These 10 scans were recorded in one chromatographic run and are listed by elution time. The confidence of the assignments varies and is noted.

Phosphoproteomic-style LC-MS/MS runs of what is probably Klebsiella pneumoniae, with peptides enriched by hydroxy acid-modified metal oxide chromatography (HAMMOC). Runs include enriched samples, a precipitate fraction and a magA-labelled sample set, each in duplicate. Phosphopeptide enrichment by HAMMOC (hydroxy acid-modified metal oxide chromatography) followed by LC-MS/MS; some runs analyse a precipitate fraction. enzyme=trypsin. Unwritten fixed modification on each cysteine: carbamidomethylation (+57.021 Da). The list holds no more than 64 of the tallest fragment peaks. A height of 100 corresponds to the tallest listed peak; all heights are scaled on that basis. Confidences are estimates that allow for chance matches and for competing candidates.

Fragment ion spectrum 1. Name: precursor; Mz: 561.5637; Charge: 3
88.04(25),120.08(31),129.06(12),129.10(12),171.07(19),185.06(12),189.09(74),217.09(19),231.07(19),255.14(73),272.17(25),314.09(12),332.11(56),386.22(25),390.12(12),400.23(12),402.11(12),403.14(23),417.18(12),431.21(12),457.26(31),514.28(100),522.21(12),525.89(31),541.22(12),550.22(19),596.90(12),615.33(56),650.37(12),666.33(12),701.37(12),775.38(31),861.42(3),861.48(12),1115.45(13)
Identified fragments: 272.17 is y2; 386.22 is y3; 457.26 is y4; 514.28 is y5; 615.33 is y6; 775.38 is y7; 217.09 is b2; 332.11 is b3; 403.14 is b4; 550.22 is b5; 255.14 is y2-NH3; 1115.45 is y10-H2O; 189.09 is a2; 129.06 is int GA; 231.07 is int DD; 88.04 is imm(D)
Assignment: SEDAFDDQCTGANPR
ID confidence: very strong, 99%

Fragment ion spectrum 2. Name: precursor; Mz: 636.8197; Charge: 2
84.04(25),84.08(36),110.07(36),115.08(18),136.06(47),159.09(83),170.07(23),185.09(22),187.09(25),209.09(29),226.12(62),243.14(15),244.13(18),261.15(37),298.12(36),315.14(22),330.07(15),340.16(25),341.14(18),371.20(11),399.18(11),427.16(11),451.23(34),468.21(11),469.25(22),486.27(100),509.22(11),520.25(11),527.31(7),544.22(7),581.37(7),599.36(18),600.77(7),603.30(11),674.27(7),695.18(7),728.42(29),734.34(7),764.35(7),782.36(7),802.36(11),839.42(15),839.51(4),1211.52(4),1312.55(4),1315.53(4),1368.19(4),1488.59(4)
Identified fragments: 261.15 is y2; 486.27 is y4; 599.36 is y5; 728.42 is y6; 674.27 is b5; 244.13 is y2-NH3; 371.20 is y3-H2O; 469.25 is y4-NH3; 839.42 is y7-NH3; 340.16 is int PQN; 84.04 is imm(E-H2O); 84.08 is imm(K-NH3)
Assignment: ETWQELPQNK
ID confidence: strong, 90%

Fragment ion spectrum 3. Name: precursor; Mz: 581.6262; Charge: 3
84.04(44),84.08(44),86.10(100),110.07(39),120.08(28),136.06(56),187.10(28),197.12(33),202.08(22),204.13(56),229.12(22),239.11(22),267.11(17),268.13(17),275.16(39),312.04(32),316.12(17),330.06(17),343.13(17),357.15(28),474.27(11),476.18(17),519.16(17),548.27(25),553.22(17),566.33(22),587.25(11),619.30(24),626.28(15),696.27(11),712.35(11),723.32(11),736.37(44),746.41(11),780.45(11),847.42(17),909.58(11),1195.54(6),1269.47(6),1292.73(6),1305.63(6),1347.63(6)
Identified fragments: 204.13 is y2; 275.16 is y3; 548.27 is y6; 619.30 is y7; 847.42 is y9; 587.25 is b6; 187.10 is y2-NH3; 84.04 is imm(E-H2O); 84.08 is imm(K-NH3); 86.10 is imm(L/I)
Assignment: ASNQGEPVILDAASDAGK
ID confidence: strong, 90%

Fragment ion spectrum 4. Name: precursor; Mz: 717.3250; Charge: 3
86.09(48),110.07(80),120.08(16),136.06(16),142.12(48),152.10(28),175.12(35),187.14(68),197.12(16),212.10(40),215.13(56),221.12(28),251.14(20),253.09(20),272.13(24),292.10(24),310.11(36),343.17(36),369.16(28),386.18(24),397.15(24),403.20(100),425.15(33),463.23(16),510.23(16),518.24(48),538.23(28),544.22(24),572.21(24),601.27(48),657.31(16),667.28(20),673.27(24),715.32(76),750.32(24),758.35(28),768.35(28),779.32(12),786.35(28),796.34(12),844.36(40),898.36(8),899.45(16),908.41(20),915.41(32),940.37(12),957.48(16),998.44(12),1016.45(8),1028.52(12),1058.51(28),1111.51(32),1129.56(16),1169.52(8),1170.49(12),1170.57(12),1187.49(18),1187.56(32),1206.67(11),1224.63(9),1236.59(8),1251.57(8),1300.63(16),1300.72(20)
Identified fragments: 175.12 is y1; 403.20 is y3; 518.24 is y4; 779.32 is y6; 1251.57 is y10; 215.13 is b2; 786.35 is b7; 899.45 is b8; 1028.52 is b9; 1129.56 is b10; 272.13 is y2-NH3; 386.18 is y3-NH3; 715.32 is y6-CH4SO; 1058.51 is y9-CH4SO; 1187.56 is y10-CH4SO; 1300.63 is y11-CH4SO; 197.12 is b2-H2O; 768.35 is b7-H2O; 1111.51 is b10-H2O; 1224.63 is b11-H2O; 187.14 is a2; 425.15 is int DGDH; 110.07 is imm(H)
Assignment: LTFDGDHLETIENM[Oxidation]DNNR
ID confidence: strong, 90%

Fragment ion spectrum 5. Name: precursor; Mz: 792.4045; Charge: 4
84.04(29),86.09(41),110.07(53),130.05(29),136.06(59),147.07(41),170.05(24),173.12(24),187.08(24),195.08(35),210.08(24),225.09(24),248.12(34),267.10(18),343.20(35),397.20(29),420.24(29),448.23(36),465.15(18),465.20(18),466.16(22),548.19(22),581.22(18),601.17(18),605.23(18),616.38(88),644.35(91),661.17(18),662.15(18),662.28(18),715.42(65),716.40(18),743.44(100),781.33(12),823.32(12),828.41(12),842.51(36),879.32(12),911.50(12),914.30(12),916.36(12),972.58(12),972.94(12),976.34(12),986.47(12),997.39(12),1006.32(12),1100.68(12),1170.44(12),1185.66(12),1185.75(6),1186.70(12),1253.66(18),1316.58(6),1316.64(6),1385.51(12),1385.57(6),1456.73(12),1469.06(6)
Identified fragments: 147.07 is y1; 248.12 is y2; 448.23 is b4; 644.35 is b6; 743.44 is b7; 842.51 is b8; 1185.66 is b13; 130.05 is y1-NH3; 343.20 is y3-H2O; 1316.58 is y13-H2O; 911.50 is b9-H2O; 420.24 is a4; 715.42 is a7; 84.04 is imm(Q-NH3)
Assignment: RAGYPVVVSAGAGSTATSLSAQNSSSDNGLLTQ
ID confidence: weak, 60%
Close rivals: another sequence or form - weak, 40%

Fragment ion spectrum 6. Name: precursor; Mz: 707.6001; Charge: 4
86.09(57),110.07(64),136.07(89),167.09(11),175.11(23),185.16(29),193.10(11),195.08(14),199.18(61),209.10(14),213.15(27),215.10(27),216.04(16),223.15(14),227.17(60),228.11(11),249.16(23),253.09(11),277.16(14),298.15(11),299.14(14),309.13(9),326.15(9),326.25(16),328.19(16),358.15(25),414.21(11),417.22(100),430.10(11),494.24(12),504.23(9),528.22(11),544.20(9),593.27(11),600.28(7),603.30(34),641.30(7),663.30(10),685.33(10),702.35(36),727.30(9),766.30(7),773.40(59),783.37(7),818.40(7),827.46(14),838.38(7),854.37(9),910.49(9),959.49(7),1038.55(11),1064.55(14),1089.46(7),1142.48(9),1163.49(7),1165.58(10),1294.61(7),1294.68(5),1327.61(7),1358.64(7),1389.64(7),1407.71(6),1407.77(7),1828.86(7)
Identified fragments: 175.11 is y1; 417.22 is y4; 603.30 is y6; 702.35 is y7; 773.40 is y8; 910.49 is y9; 1358.64 is y13; 1828.86 is y17; 227.17 is b2; 326.25 is b3; 959.49 is b16^2; 685.33 is y7-NH3; 1165.58 is y12-CH4SO; 1294.61 is y13-CH4SO; 1407.71 is y14-CH4SO; 86.09 is a1; 199.18 is a2; 358.15 is int YGH
Assignment: ILVLYYSM[Oxidation]YGHIETM[Oxidation]AHAVADGANR
ID confidence: strong, 90%

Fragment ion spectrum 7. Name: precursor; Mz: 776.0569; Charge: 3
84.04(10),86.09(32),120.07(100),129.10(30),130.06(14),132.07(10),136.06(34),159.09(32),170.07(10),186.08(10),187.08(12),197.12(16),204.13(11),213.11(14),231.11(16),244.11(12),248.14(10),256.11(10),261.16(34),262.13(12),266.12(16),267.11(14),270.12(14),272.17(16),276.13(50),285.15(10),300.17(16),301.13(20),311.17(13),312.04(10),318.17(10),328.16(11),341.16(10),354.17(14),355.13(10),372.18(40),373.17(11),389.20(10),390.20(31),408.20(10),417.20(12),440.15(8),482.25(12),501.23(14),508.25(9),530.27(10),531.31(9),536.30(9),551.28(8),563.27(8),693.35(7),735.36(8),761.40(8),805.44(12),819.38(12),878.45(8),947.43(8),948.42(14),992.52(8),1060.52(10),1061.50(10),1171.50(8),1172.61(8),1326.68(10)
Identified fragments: 204.13 is y2; 261.16 is y3; 390.20 is y4; 947.43 is y9; 1060.52 is y10; 819.38 is y16^2; 276.13 is b3; 372.18 is y4-H2O; 373.17 is y4-NH3; 501.23 is y5-NH3; 1171.50 is y11-NH3; 248.14 is a3; 408.20 is int AAHQ; 508.25 is int HQLE; 84.04 is imm(E-H2O)
Assignment: AGFLWGGAVAAHQLEGGWQEGGK
ID confidence: strong, 90%

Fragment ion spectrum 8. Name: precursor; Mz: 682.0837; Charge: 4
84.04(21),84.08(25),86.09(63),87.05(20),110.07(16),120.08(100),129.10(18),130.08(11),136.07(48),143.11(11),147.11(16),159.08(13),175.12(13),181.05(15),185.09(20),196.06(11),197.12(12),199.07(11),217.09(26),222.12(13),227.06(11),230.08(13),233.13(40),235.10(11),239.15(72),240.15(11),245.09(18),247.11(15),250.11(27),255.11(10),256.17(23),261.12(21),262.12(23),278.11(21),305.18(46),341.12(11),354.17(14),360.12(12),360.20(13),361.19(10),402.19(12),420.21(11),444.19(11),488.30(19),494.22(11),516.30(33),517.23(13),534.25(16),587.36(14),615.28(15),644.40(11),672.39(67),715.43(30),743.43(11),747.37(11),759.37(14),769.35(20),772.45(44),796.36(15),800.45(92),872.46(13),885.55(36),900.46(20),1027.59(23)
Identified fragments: 147.11 is y1; 305.18 is y3; 420.21 is y4; 534.25 is y5; 796.36 is y7; 256.17 is b2; 516.30 is b4; 672.39 is b6; 743.43 is b7; 800.45 is b8; 1027.59 is b10; 130.08 is y1-NH3; 402.19 is y4-H2O; 517.23 is y5-NH3; 239.15 is b2-NH3; 120.08 is b2-NH3^2; 488.30 is a4; 644.40 is a6; 715.43 is a7; 772.45 is a8; 360.20 is int PYV; 87.05 is imm(N); 240.15 is b2-NH3 13C
Assignment: VRPYVGAGINYTTFFNEDFNDTGK
ID confidence: strong, 90%

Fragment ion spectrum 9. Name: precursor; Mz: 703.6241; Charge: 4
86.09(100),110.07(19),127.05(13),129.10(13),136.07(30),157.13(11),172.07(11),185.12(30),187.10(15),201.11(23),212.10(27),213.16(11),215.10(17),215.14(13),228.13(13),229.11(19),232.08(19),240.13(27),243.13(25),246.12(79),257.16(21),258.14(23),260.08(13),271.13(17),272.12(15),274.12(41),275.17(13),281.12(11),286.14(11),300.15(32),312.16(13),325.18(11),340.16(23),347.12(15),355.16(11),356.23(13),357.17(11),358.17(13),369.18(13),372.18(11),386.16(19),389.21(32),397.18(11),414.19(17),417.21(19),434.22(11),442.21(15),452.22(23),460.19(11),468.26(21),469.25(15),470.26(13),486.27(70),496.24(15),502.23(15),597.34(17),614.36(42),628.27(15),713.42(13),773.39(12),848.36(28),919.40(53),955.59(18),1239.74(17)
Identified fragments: 275.17 is y2; 389.21 is y3; 486.27 is y4; 614.36 is y5; 713.42 is y6; 955.59 is y8; 1239.74 is y11; 274.12 is b2; 502.23 is b4; 848.36 is b8; 919.40 is b9; 257.16 is y2-H2O; 258.14 is y2-NH3; 372.18 is y3-NH3; 468.26 is y4-H2O; 469.25 is y4-NH3; 597.34 is y5-NH3; 369.18 is b3-H2O; 246.12 is a2; 272.12 is int DVG; 340.16 is int PNQ; 347.12 is int DSSG; 357.17 is int NIE; 386.16 is int DVGN; 470.26 is int NIEL
Assignment: CIIDSSGDALAAALDVGNIELVKPNQK
ID confidence: strong, 90%

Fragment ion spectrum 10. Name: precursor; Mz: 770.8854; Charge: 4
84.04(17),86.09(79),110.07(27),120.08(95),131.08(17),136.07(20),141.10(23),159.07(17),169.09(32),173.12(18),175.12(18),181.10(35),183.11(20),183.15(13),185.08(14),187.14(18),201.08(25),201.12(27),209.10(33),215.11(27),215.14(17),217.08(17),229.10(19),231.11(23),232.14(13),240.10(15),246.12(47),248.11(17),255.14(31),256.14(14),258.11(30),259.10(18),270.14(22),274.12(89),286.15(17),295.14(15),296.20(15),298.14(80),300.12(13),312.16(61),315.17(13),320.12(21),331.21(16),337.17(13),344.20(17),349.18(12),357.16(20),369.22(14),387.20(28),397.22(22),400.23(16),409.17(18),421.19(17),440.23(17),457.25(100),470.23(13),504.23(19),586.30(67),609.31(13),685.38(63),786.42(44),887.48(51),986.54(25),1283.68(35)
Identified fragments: 175.12 is y1; 400.23 is y4; 457.25 is y5; 586.30 is y6; 685.38 is y7; 786.42 is y8; 887.48 is y9; 986.54 is y10; 1283.68 is y13; 274.12 is b2; 387.20 is b3; 255.14 is y2-NH3; 312.16 is y3-NH3; 440.23 is y5-NH3; 246.12 is a2; 240.10 is int EGA-H2O; 258.11 is int EGA; 298.14 is int EPA; 320.12 is int DGF; 421.19 is int CLF
Assignment: ICLFTLSDDGFLSAQEPAEVTTVEGAGPR
ID confidence: strong, 90%